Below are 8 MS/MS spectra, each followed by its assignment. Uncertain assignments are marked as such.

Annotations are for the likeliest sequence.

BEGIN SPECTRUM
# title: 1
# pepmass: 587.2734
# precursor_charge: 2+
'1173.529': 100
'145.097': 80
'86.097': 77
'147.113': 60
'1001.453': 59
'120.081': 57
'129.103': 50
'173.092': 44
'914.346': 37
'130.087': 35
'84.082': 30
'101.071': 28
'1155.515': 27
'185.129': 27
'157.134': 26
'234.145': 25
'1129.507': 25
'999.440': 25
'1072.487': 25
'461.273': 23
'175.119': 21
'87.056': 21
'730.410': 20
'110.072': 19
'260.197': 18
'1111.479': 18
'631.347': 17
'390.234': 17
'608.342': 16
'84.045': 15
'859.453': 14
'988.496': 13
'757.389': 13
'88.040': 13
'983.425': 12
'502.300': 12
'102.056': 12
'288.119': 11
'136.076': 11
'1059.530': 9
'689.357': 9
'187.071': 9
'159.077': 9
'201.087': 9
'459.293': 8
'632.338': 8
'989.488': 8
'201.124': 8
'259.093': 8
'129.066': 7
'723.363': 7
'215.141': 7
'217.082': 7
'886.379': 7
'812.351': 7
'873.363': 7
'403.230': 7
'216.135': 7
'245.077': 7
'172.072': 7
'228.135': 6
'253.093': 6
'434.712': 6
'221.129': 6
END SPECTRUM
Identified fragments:
m/z 147.113: y1
m/z 260.197: y2
m/z 459.293: y4
m/z 757.389: y6
m/z 1001.453: y8
m/z 1072.487: y9
m/z 173.092: b2
m/z 288.119: b3
m/z 914.346: b8
m/z 129.103: y1-H2O
m/z 130.087: y1-NH3
m/z 434.712: y7-H2O++
m/z 145.097: a2
m/z 159.077: internal AD-CO
m/z 187.071: internal AD
m/z 217.082: internal DE-CO
m/z 245.077: internal DE
m/z 84.045: imm E-H2O
m/z 84.082: imm K-NH3
m/z 86.097: imm L/I
m/z 88.040: imm D
m/z 101.071: imm Q
m/z 102.056: imm E
m/z 120.081: imm F
Candidates, best first:
  TADEFEAQLK with a sodium ion in place of a proton (+21.982 Da); the site is not settled, high
Protein: Uncharacterized protein (SMACR_01282, A0A8S8ZXI4)

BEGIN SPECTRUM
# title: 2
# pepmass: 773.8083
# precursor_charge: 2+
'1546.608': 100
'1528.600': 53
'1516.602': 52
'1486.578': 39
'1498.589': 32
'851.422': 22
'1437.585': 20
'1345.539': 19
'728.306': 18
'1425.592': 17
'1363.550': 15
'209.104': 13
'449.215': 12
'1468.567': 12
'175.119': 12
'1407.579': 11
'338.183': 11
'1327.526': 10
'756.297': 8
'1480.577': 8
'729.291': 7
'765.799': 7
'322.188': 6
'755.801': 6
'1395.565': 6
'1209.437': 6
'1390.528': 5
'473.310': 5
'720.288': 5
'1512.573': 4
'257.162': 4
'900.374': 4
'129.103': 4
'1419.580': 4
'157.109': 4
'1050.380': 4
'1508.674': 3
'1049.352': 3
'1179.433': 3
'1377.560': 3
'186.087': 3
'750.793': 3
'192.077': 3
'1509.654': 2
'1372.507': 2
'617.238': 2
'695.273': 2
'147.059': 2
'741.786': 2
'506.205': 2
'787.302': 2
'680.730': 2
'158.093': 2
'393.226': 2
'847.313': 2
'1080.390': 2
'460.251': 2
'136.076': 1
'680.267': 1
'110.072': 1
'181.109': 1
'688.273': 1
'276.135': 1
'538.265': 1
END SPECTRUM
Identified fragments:
m/z 175.119: y1
m/z 338.183: y2
m/z 538.265: y4
m/z 900.374: y7
m/z 209.104: b2
m/z 322.188: b3
m/z 393.226: b4
m/z 1080.390: b10
m/z 1209.437: b11
m/z 1372.507: b12
m/z 157.109: y1-H2O
m/z 158.093: y1-NH3
m/z 449.215: y3-H2O
m/z 1049.352: y8-H2O
m/z 729.291: y12-H2O++
m/z 181.109: a2
m/z 1546.608: prec
m/z 110.072: imm H
m/z 136.076: imm Y
Candidates, best first:
  AHIASEAC[+57.0215]MAEYR + a calcium ion in place of two protons (+37.947 Da) (site open), low

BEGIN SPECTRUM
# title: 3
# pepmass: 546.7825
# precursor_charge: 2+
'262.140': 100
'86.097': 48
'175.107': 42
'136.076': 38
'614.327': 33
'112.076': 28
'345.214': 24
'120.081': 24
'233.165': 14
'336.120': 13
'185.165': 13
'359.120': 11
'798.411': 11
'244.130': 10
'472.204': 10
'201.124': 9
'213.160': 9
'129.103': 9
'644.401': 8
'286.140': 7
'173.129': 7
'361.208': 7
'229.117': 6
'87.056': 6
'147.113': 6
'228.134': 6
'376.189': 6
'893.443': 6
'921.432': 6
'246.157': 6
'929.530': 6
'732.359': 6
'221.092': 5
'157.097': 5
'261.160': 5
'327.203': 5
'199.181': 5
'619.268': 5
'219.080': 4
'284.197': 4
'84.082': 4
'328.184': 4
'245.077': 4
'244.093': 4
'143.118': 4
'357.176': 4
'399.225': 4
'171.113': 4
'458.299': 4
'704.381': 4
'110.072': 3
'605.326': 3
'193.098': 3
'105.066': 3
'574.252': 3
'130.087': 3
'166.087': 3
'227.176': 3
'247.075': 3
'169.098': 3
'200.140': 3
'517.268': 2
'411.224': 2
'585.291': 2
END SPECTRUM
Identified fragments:
m/z 147.113: y1
m/z 262.140: y2
m/z 361.208: y3
m/z 261.160: b2
m/z 376.189: b3
m/z 619.268: b5
m/z 732.359: b6
m/z 129.103: y1-H2O
m/z 130.087: y1-NH3
m/z 244.130: y2-H2O
m/z 233.165: a2
m/z 327.203: internal NLV
m/z 357.176: internal ENL
m/z 359.120: internal DEN
m/z 472.204: internal LDEN
m/z 84.082: imm K-NH3
m/z 86.097: imm L/I
m/z 87.056: imm N
m/z 120.081: imm F
Candidates, best first:
  FLDENLVS[+27.9949]K, moderate
  FLDENLVSK[+27.9949], very low
Protein: Biotin carboxylase (SMACR_09567, A0A8S8ZG96)

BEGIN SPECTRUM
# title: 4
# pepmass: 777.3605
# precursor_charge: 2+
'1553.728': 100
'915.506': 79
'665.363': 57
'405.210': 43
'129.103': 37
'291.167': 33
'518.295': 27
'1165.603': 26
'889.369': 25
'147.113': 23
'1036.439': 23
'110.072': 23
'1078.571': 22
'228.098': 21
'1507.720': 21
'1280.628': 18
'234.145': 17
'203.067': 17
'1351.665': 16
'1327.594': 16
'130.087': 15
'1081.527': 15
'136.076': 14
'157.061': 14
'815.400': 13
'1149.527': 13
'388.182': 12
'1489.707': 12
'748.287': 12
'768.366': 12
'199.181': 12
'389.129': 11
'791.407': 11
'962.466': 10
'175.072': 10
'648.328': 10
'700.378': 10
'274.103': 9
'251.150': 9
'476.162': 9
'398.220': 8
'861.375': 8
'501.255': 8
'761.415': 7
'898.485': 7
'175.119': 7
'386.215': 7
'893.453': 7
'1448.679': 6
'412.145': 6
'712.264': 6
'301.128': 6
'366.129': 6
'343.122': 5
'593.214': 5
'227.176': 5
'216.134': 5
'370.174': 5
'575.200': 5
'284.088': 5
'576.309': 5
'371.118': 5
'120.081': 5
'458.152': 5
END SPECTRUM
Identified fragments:
m/z 147.113: y1
m/z 234.145: y2
m/z 291.167: y3
m/z 405.210: y4
m/z 518.295: y5
m/z 665.363: y6
m/z 915.506: y8
m/z 1078.571: y9
m/z 1165.603: y10
m/z 1280.628: y11
m/z 1351.665: y12
m/z 203.067: b2
m/z 274.103: b3
m/z 389.129: b4
m/z 476.162: b5
m/z 889.369: b8
m/z 1036.439: b9
m/z 1149.527: b10
m/z 129.103: y1-H2O
m/z 130.087: y1-NH3
m/z 216.134: y2-H2O
m/z 388.182: y4-NH3
m/z 761.415: y7-NH3
m/z 898.485: y8-NH3
m/z 1448.679: y13-H2O
m/z 371.118: b4-H2O
m/z 458.152: b5-H2O
m/z 175.072: a2
m/z 861.375: a8
m/z 768.366: prec-H2O++
m/z 1553.728: prec
m/z 251.150: internal HL
m/z 301.128: internal YH
m/z 366.129: internal DSY
m/z 398.220: internal HLF
m/z 110.072: imm H
m/z 120.081: imm F
m/z 136.076: imm Y
Candidates, best first:
  SS[+27.9949]ADSYHLFINGSK, low
  S[+27.9949]SADSYHLFINGSK, very low
  [+27.9949]-SSADSYHLFINGSK, very low
Protein: Biotin carboxylase (SMACR_09567, A0A8S8ZG96)

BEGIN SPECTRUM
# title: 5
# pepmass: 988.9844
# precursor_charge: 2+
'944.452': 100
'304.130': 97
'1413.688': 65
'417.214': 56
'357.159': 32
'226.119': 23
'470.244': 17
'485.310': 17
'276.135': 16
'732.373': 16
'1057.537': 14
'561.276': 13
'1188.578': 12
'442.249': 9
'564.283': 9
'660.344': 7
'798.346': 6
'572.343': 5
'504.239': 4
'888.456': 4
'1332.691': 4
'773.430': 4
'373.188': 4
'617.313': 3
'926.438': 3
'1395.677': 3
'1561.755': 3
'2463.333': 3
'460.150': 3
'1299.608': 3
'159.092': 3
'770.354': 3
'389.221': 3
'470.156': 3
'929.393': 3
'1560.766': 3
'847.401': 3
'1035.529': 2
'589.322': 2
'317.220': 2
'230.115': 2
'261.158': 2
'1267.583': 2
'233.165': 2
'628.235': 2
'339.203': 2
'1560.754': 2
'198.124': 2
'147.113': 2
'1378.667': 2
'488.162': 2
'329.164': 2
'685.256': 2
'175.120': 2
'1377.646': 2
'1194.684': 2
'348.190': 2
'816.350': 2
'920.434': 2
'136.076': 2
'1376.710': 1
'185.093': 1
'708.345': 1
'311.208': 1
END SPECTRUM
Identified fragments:
m/z 147.113: y1
m/z 317.220: y3
m/z 485.310: y5
m/z 572.343: y6
m/z 732.373: y7
m/z 847.401: y8
m/z 944.452: y9
m/z 1057.537: y10
m/z 1188.578: y11
m/z 1413.688: y13
m/z 1560.754: y14
m/z 304.130: b3
m/z 417.214: b4
m/z 564.283: b5
m/z 920.434: b8
m/z 926.438: y9-H2O
m/z 1299.608: y12-NH3
m/z 1395.677: y13-H2O
m/z 276.135: a3
m/z 389.221: a4
m/z 185.093: internal SP
m/z 198.124: internal PQ-CO
m/z 226.119: internal PQ
m/z 233.165: internal FL-CO
m/z 261.158: internal FL
m/z 339.203: internal PAGL
m/z 357.159: internal PQM
m/z 373.188: internal FPQ
m/z 460.150: internal PDC[+57.0215]S
m/z 470.244: internal PQMI
m/z 1561.755: y14 M+1
Candidates, best first:
  [+27.9949]-GAFLFPQMIPDC[+57.0215]SPAGLK, high
Chemical formula: C90H137N21O25S2
Bonds covered: 12 of 17

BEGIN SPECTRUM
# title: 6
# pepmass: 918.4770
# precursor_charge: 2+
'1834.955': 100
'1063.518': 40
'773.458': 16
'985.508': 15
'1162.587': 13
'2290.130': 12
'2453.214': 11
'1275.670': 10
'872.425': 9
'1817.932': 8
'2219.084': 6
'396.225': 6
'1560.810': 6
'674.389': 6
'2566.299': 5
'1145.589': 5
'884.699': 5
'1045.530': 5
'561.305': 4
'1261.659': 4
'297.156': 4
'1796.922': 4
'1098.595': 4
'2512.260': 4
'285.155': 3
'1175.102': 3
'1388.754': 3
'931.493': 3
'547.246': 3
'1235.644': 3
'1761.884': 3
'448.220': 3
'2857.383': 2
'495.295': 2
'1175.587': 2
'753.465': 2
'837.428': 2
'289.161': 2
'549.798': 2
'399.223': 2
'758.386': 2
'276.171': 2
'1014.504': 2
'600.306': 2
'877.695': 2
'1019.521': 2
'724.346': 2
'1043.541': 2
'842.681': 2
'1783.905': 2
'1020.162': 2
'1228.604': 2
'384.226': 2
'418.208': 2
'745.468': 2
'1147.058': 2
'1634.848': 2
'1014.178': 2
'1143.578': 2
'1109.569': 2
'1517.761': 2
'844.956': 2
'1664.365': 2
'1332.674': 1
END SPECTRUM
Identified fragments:
m/z 837.428: y8
m/z 1063.518: y10
m/z 1162.587: y11
m/z 1275.670: y12
m/z 1388.754: y13
m/z 1560.810: y15
m/z 844.956: y16++
m/z 276.171: b2
m/z 448.220: b4
m/z 561.305: b5
m/z 674.389: b6
m/z 773.458: b7
m/z 745.468: a7
m/z 399.223: internal GDII
Candidates, best first:
  FKGDIIVPELHD[-18.0106]ASGQK, low
  FKGDIIVPELHDAS[-18.0106]GQK, very low

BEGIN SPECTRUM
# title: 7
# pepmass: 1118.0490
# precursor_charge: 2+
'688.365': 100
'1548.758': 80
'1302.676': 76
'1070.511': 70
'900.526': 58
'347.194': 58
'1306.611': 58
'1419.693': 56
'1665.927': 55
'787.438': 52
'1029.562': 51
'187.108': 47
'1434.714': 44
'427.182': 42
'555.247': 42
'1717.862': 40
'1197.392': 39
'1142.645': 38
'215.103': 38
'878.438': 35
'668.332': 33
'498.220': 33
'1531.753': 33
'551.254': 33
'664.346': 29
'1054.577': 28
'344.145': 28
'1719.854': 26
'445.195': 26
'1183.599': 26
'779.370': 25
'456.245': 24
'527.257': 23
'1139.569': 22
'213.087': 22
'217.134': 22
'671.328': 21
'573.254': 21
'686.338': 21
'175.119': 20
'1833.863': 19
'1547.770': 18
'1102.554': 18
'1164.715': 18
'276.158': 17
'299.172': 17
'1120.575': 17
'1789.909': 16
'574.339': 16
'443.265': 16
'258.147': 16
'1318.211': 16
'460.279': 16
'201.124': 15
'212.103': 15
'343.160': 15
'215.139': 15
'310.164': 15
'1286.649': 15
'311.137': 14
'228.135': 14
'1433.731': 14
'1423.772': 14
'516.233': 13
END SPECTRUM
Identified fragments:
m/z 276.158: y2
m/z 347.194: y3
m/z 460.279: y4
m/z 688.365: y6
m/z 787.438: y7
m/z 900.526: y8
m/z 1029.562: y9
m/z 1142.645: y10
m/z 1302.676: y11
m/z 1433.731: y12
m/z 1547.770: y13
m/z 1717.862: y15
m/z 215.103: b2
m/z 344.145: b3
m/z 445.195: b4
m/z 516.233: b5
m/z 573.254: b6
m/z 686.338: b7
m/z 258.147: y2-H2O
m/z 427.182: b4-H2O
m/z 498.220: b5-H2O
m/z 555.247: b6-H2O
m/z 668.332: b7-H2O
m/z 187.108: a2
m/z 228.135: internal LN
m/z 299.172: internal NIA
m/z 456.245: internal ELVN
Candidates, best first:
  DVETAGLNMC[+57.0215]LELVNNIAEK picked at isotope +2, very high
Chemical formula: C93H157N25O34S2
Bonds covered: 16 of 19
Protein: Importin N-terminal domain-containing protein (SMACR_02502, A0A8S8ZG42)

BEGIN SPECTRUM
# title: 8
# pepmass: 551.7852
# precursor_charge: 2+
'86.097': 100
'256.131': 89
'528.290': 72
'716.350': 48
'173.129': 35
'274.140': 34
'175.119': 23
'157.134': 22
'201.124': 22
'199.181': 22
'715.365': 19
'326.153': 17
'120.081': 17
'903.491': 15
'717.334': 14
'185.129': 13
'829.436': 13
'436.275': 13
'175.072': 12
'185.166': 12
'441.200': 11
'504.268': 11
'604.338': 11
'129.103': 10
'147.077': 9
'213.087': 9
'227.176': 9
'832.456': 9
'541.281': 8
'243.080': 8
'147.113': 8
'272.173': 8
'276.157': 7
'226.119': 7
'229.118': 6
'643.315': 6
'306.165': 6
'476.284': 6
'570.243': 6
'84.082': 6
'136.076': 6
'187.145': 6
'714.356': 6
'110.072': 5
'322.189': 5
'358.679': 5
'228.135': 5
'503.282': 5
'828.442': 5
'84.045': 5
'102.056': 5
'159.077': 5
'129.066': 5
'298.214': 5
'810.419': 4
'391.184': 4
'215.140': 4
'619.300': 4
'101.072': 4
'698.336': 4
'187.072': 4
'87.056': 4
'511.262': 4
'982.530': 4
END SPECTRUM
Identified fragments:
m/z 147.113: y1
m/z 276.157: y2
m/z 391.184: y3
m/z 504.268: y4
m/z 619.300: y5
m/z 716.350: y6
m/z 358.679: y6++
m/z 829.436: y7
m/z 175.072: b2
m/z 274.140: b3
m/z 129.103: y1-H2O
m/z 698.336: y6-H2O
m/z 256.131: b3-H2O
m/z 147.077: a2
m/z 441.200: internal PDLN[+0.9840]
m/z 570.243: internal PDLN[+0.9840]E
m/z 84.045: imm E-H2O
m/z 84.082: imm K-NH3
m/z 86.097: imm L/I
m/z 102.056: imm E
Candidates, best first:
  SSVIPDLN[+0.9840]EK, very high
Chemical formula: C47H79N11O19
Bonds covered: 8 of 9
Protein: Biotin carboxylase (SMACR_09567, A0A8S8ZG96)

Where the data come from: This one is from Sordaria macrospora. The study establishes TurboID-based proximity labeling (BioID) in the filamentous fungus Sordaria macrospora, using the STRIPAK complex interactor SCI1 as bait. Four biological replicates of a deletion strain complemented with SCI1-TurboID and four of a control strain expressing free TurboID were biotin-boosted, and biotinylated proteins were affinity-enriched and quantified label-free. Proteins were cut into peptides with trypsin. Instrument of acquisition: Q Exactive HF. Peaks come from MaxQuant's processed lists, in which most multiply charged fragments are given as 1+.